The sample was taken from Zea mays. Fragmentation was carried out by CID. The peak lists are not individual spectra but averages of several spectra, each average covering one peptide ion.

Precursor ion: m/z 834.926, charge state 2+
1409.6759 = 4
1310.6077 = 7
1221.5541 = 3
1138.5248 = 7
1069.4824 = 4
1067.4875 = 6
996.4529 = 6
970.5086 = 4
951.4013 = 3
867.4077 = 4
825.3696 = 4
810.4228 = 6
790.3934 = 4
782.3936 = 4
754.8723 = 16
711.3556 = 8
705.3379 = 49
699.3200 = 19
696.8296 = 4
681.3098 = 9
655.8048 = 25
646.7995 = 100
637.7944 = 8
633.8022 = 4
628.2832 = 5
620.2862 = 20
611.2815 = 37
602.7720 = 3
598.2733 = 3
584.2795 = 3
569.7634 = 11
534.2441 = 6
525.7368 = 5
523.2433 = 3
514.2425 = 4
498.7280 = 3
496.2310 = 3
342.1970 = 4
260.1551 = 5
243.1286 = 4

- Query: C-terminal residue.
  Alanine, symbol A.

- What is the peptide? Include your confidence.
  #1 ELVGDNAPAEAATAVVAA (confidence 0.99)

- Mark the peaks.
  b2 (243.1286), y3 (260.1551), b3 (342.1970), b5-H2O (496.2310), b5 (514.2425), b6 (628.2832), b7-H2O (681.3098), b7 (699.3200), b9 (867.4077), y11 (970.5086), b10 (996.4529), b11 (1067.4875), b12 (1138.5248), b13-H2O (1221.5541), b14 (1310.6077), b15 (1409.6759)

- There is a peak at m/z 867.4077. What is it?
  Ion: b9. m/z: 867.4077. Corresponds to the first 9 residues (ELVGDNAPA), charge 1+.

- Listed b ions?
  b2, b3, b5, b6, b7, b9, b10, b11, b12, b14 and b15.